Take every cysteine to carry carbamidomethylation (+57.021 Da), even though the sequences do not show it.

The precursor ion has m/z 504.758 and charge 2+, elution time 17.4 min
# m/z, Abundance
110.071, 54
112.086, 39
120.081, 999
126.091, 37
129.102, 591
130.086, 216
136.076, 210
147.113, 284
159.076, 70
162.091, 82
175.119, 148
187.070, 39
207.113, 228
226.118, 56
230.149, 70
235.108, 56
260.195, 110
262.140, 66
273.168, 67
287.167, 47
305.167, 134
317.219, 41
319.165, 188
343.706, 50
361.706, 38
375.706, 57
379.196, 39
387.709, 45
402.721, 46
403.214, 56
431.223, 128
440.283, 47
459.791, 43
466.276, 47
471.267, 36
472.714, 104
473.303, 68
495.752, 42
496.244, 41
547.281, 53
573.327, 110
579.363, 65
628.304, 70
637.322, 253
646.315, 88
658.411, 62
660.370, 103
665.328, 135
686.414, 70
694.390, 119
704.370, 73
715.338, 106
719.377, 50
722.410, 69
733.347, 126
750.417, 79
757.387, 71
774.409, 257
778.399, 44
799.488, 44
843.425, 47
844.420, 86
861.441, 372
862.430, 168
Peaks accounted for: 147.11 is y(1); 262.14 is y(2); 547.28 is y(4); 660.37 is y(5); 774.41 is y(6); 387.71 is y(6)^2; 861.44 is y(7); 431.22 is y(7)^2; 235.11 is b(2); 129.10 is y(1)-18; 130.09 is y(1)-17; 757.39 is y(6)-17; 379.20 is y(6)-17^2; 843.43 is y(7)-18; 844.42 is y(7)-17; 207.11 is a(2); 495.75 is precursor-18^2; 496.24 is precursor-17^2; 471.27 is internal-SNLR; 112.09 is imm R-17; 120.08 is imm F
Candidate peptides:
- FSNLREDK, very high
Chemical formula: C43H69N13O15; Calculated monoisotopic mass: 1007.5036 Da; Share of listed intensity explained: 51%; Backbone bonds with an ion: 6 of 7; Neutral mass: 1007.501 Da; Order not fixed by the main ion series: R5-E6

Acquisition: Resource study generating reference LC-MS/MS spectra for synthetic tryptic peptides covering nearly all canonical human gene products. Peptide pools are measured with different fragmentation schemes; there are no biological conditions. Sample conditions: run type: standard. Fragmentation was carried out by HCD. Material: synthetic peptides.